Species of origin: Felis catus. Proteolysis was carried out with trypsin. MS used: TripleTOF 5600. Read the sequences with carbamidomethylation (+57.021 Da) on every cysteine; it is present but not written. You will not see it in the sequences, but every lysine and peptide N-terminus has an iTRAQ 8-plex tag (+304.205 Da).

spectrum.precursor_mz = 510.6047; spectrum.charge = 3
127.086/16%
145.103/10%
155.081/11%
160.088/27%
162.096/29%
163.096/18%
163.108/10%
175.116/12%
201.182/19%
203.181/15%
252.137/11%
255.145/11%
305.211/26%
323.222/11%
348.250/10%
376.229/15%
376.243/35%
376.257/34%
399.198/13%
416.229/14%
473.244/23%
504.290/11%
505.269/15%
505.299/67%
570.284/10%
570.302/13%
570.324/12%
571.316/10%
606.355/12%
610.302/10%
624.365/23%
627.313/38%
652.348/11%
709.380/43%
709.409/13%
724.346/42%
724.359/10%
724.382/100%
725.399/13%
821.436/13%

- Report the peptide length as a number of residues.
  It has 13 residues.

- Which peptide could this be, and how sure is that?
  1. AEFGPPGPGPGSR, very high

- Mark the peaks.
  175.12 → y1
160.09 → y3 2+
416.23 → y4
473.24 → y5
570.30 → y6
627.31 → y7
724.38 → y8
821.44 → y9
376.24 → b1
505.30 → b2
652.35 → b3
709.38 → b4
399.20 → y4-NH3
610.30 → y7-NH3
348.25 → a1
624.37 → a3
127.09 → int. GP-CO
155.08 → int. GP
305.21 → intact tag

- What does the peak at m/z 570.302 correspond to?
  m/z 570.302 is assigned as y6, that is, the last 6 residues (PGPGSR), charge 1+.

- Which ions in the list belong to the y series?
  y1, y3, y4, y5, y6, y7, y8 and y9.